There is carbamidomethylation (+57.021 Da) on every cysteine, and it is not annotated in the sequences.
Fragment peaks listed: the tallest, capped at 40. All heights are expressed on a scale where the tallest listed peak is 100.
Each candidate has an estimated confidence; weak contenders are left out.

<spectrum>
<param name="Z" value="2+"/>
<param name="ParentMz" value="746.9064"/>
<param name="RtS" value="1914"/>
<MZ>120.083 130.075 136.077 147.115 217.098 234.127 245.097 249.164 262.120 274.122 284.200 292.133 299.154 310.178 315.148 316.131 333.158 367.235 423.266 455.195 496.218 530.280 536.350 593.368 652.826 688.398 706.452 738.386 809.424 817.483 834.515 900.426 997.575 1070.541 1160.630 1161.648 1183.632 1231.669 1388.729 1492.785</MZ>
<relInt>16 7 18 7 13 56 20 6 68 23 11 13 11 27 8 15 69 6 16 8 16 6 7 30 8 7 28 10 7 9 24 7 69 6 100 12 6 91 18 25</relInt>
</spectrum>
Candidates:
#1 NFAYYQLGLIYK [99%]
Mods: none
Explained intensity: 88%
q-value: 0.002
Source protein: SprE (sprE, A1E5T9)
Observed mass: 1491.798 Da
Residues the ladder does not order: N1-F2
Fragment ions: imm(F) at 120.083 | imm(Y) at 136.077 | y1 at 147.115 | a2 at 234.127 | b2-NH3 at 245.097 | b2 at 262.120 | internal LGL at 284.200 | internal YQ at 292.133 | y2 at 310.178 | b3-H2O at 315.148 | b3-NH3 at 316.131 | b3 at 333.158 | y3 at 423.266 | internal YYQ at 455.195 | b4 at 496.218 | y4 at 536.350 | y5 at 593.368 | y6 at 706.452 | parent-NH3++ at 738.386 | y7-NH3 at 817.483 | y7 at 834.515 | b7 at 900.426 | y8 at 997.575 | b9 at 1070.541 | y9 at 1160.630 | y9 isotope at 1161.648 | b10 at 1183.632 | y10 at 1231.669 | parent at 1492.785

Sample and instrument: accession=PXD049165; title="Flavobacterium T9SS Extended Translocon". This one is from Flavobacterium johnsoniae UW101. The sample: strain: UW101. Enzyme used for proteolysis: trypsin. The spectra were recorded on TripleTOF 5600.